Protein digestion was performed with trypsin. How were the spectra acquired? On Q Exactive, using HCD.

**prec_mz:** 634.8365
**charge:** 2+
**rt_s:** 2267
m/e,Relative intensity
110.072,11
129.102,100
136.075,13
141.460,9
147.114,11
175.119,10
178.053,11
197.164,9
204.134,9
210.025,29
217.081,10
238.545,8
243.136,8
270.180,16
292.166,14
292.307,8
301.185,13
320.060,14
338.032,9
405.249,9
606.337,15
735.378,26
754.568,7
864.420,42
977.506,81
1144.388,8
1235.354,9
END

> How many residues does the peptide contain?
Residues: 11.

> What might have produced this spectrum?
* YKLEEGGAVFR 0.99

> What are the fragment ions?
175.119 (y(1)) | 606.337 (y(6)) | 735.378 (y(7)) | 864.420 (y(8)) | 977.506 (y(9)) | 292.166 (b(2)) | 405.249 (b(3)) | 243.136 (internal LE) | 136.075 (Y immonium)

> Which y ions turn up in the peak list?
y1, y6, y7, y8 and y9.

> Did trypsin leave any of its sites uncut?
1, on the C-terminal side of K2.

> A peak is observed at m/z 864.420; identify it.
That peak, m/z 864.420, is y(8): the last 8 residues (EEGGAVFR), charge 1+.